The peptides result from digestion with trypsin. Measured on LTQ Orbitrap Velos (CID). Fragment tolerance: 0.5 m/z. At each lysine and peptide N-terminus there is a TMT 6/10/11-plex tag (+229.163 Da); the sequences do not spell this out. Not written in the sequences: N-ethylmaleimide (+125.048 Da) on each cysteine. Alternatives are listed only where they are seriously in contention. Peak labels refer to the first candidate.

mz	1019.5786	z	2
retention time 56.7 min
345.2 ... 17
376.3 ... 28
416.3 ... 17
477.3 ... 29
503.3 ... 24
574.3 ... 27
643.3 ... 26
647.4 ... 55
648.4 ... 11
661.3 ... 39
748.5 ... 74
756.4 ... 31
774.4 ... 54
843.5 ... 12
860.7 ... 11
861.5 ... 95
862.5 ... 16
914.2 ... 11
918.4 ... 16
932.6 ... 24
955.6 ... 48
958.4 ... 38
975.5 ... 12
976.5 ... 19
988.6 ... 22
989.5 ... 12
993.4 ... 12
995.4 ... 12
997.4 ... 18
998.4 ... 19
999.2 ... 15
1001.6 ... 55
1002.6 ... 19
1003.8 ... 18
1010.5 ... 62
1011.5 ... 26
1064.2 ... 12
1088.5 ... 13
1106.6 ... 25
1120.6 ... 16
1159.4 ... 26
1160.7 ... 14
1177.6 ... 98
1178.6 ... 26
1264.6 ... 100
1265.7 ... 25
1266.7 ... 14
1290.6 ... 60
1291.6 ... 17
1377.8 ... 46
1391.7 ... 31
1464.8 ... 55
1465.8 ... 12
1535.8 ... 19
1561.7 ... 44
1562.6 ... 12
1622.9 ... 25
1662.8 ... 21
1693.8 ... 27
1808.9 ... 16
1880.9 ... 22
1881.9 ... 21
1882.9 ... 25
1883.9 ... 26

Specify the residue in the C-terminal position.
Lysine, i.e. K.

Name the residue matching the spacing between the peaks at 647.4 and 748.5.
They sit 101.1 apart, and that matches threonine (T) (residue mass 101.0).

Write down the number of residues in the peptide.
Number of residues: 17.

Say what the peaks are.
1264.6 is y11, 1177.6 is y10, 861.5 is y6, 748.5 is y5, 1010.5 is prec-H2O²⁺, 1290.6 is b12, 647.4 is y4, 1464.8 is y13, 774.4 is b6, 1377.8 is y12, 1561.7 is b15, 661.3 is b5, 756.4 is b6-H2O, 1391.7 is b13, 477.3 is y2, 376.3 is y1, 1693.8 is y16, 574.3 is b4, 1178.6 is y10 M+1, 643.3 is b5-H2O, 1622.9 is y15, 1265.7 is y11 M+1, 1106.6 is b10, 932.6 is y7, 503.3 is b3, 1662.8 is b16, 1535.8 is y14, 345.2 is b1, 416.3 is b2, 1291.6 is b12 M+1, 862.5 is y6 M+1, 918.4 is b8, 1120.6 is y9, 1160.7 is y10-NH3, 1088.5 is b10-H2O, 1562.6 is b15 M+1, 843.5 is y6-H2O or b7-H2O, 1465.8 is y13 M+1, 648.4 is y4 M+1

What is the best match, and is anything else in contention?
{"DASASLSGTSALTGLTK": "99%"}